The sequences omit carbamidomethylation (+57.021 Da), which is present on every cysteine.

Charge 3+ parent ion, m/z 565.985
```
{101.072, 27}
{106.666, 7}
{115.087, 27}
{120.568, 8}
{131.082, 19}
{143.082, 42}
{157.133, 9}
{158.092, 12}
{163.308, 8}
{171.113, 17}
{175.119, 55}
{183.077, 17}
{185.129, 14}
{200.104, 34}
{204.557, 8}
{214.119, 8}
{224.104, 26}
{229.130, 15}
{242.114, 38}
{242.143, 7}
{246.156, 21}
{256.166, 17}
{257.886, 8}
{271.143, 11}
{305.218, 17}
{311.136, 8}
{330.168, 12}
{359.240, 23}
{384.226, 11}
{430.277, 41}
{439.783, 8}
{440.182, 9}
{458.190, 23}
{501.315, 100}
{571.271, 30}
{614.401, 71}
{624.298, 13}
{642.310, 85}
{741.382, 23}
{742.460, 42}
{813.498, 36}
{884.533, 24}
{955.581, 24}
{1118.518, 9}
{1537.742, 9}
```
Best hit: [Acetyl]-AQSELAVAAAQLAAIAR (confidence 70%)
Observed mass: 1694.933 Da
Fragment ions: 501.315 is y5 | 642.310 is b6 | 614.401 is y6 | 175.119 is y1 | 143.082 is internal AA | 742.460 is y7 | 430.277 is y4 | 242.114 is b2 | 813.498 is y8 | 200.104 is internal AQ | 571.271 is b5 | 101.072 is immonium Q | 115.087 is internal AA-CO | 224.104 is b2-H2O | 955.581 is y10 | 884.533 is y9 | 359.240 is y3 | 458.190 is b4 | 741.382 is b7 | 246.156 is y2 | 256.166 is internal LAA | 171.113 is internal AV | 229.130 is y2-NH3 | 185.129 is internal LA | 624.298 is b6-H2O | 330.168 is internal SEL | 158.092 is y1-NH3 | 384.226 is internal AAQL | 440.182 is b4-H2O | 157.133 is internal LA-CO | 311.136 is b3-H2O | 214.119 is a2

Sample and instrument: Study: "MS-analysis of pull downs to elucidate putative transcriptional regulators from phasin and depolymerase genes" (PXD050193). The sample comes from Cupriavidus necator H16. The sample was digested using trypsin. Instrument for these spectra: Q Exactive HF. The software merged each recognised isotope cluster into one peak at charge 1.